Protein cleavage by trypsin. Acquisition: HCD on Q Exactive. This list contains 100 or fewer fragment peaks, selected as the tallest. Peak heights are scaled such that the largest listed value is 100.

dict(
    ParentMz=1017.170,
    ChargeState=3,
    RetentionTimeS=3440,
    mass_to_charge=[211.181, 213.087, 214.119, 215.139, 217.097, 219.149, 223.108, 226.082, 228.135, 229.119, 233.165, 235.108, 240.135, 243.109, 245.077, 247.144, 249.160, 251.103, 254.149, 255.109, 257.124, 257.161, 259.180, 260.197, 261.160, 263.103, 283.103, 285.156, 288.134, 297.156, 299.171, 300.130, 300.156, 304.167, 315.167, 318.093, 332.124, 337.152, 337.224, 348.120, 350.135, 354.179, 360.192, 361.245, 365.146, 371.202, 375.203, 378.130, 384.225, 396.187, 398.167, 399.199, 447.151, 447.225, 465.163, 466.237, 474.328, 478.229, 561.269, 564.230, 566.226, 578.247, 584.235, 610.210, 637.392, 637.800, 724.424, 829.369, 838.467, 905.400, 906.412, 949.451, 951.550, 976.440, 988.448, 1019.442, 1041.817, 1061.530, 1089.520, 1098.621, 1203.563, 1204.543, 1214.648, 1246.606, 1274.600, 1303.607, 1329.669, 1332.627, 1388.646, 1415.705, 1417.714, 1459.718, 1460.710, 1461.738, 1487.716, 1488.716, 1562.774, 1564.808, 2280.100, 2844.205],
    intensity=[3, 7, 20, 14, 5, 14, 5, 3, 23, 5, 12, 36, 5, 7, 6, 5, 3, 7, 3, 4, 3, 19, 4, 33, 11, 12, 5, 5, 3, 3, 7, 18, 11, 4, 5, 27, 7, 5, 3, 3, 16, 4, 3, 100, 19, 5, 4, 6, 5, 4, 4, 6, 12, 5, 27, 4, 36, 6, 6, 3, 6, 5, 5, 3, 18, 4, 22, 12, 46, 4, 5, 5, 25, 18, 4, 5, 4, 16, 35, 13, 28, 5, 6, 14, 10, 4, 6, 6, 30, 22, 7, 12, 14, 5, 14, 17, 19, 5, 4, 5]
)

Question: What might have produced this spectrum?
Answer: ALDEDREFLNAGGVFSDDFINSYITLK
Assignment confidence: 0.99

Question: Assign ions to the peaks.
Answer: 361.25 [y3], 838.47 [y7], 474.33 [y4], 235.11 [int. FS], 1089.52 [b9], 260.20 [y2], 1388.65 [b13], 1203.56 [b10], 465.16 [int. FSDD], 318.09 [int. SDD], 951.55 [y8], 228.14 [int. LN], 1415.71 [y12], 724.42 [y6], 214.12 [int. GGV], 1562.77 [y13], 365.15 [int. NSY], 637.39 [y5], 976.44 [b8], 300.13 [int. NAGG], 1488.72 [b14 iso1], 350.14 [int. FSD], 1061.53 [a9], 1487.72 [b14], 1246.61 [a11], 215.14 [int. IT], 1460.71 [a14 iso1], 219.15 [int. VF-28], 1098.62 [y9], 1459.72 [a14], 263.10 [int. DF], 233.17 [int. FL-28], 829.37 [b7], 300.16 [b3], 261.16 [int. FL], 1274.60 [b11], 243.11 [int. NAG], 299.17 [int. LNA], 332.12 [int. FSD-18], 251.10 [int. SY], 245.08 [int. DE], 478.23 [int. INSY], 378.13 [int. DDF], 229.12 [int. LD], 247.14 [int. VF], 315.17 [int. INS], 217.10 [int. FS-18], 223.11 [int. SY-28], 285.16 [int. AGGV], 637.80 [b11^2], 304.17 [int. GVF], 375.20 [int. FLN], 297.16 [int. INS-18]

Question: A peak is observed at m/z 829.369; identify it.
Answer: The ion b7 accounts for m/z 829.369: the first 7 residues (ALDEDRE), charge 1+.

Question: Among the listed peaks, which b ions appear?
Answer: b3, b7, b8, b9, b10, b11, b13 and b14.

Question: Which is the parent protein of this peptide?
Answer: Glutamine synthetase (EAY07_11775, A0AAW4AY73), residues 421 to 447.